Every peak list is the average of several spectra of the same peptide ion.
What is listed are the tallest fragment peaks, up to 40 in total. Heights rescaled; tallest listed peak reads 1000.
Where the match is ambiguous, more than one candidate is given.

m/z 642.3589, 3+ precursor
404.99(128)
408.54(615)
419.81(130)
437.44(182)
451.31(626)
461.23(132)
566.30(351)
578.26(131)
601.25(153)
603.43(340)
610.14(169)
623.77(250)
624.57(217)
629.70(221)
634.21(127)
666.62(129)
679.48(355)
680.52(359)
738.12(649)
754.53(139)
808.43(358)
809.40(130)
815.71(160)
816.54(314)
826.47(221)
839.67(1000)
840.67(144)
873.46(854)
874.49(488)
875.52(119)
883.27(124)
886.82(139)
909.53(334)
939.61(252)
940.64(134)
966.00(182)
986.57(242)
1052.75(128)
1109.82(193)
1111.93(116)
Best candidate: [iTRAQ8plex]-C[Carbamidomethyl]LFTLLGHLDYIR - very high
Mods: an iTRAQ 8-plex tag on the N-terminus and carbamidomethylation on C1
Calculated monoisotopic mass: 1924.0547 Da
Backbone bonds with an ion: 9 of 12
Residues whose order the peaks leave open: C1-L2, Y11-R13
What each peak is: 408.54 -> y6++, 437.44 -> y7++, 451.31 -> y3, 566.30 -> y4, 578.26 -> b2, 601.25 -> y10++, 623.77 -> b8++, 679.48 -> y5, 680.52 -> b9++, 738.12 -> b10++, 808.43 -> b4-H2O, 809.40 -> b4-H2O M+1, 816.54 -> y6, 826.47 -> b4, 873.46 -> y7, 874.49 -> y7 M+1, 939.61 -> b5, 940.64 -> b5 M+1, 986.57 -> y8, 1052.75 -> b6, 1109.82 -> b7

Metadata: In terms of species, the sample is from Arabidopsis thaliana. Fragmentation type: CID. Fragment m/z values are accurate only to about 0.5.